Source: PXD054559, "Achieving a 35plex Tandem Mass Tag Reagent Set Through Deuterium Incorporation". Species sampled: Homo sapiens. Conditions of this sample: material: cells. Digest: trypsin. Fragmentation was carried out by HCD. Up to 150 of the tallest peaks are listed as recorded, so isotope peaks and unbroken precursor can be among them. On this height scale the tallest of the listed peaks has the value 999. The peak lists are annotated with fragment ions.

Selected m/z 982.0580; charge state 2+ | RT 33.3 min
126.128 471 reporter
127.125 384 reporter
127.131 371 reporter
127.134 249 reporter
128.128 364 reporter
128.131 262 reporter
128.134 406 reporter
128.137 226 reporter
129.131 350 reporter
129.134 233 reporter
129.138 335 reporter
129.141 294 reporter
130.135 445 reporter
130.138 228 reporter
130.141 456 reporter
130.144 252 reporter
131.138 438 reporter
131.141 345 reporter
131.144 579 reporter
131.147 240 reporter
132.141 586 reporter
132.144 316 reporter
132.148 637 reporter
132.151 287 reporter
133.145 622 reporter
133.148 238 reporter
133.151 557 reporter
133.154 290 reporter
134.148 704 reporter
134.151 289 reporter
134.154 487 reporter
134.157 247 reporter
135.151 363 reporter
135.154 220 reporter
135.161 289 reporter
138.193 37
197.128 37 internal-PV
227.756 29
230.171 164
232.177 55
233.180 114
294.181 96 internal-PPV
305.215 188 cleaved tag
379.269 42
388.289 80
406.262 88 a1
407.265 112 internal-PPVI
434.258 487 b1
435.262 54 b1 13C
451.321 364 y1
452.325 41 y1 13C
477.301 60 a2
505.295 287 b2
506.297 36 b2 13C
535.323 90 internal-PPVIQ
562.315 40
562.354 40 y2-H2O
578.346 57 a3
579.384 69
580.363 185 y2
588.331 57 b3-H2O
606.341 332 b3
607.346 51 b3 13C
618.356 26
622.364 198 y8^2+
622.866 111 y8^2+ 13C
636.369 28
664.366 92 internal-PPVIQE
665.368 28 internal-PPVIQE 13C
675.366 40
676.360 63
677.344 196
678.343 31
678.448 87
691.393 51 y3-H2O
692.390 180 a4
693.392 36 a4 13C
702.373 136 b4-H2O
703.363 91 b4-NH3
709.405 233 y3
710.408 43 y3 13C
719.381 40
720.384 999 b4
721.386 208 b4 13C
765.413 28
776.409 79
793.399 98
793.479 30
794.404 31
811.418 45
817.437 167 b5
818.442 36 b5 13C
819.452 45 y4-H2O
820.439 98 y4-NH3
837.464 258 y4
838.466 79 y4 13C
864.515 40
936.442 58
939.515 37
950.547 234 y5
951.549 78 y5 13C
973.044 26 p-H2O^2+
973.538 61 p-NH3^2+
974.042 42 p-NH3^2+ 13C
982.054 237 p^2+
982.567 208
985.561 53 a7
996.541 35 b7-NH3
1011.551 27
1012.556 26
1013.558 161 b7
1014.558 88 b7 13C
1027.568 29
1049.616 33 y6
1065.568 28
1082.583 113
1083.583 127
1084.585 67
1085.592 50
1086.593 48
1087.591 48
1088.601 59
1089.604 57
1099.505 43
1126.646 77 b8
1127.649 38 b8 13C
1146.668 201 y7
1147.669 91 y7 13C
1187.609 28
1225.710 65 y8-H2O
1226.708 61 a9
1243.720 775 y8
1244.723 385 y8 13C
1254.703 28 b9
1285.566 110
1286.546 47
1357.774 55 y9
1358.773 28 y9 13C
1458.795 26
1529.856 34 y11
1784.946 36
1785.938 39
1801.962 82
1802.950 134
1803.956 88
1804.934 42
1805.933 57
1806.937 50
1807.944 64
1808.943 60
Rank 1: [+304.2071]-EATNPPVIQEEK[+304.2071], 99%
Calculated mass: 1962.0919 Da
Error: +4.9 ppm
Bond coverage: 11 of 11
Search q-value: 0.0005
Protein: Protein disulfide-isomerase A3 (PDIA3, P30101)
Organism: Homo sapiens
Neutral mass: 1962.101 Da
Order not shown by the fragments: none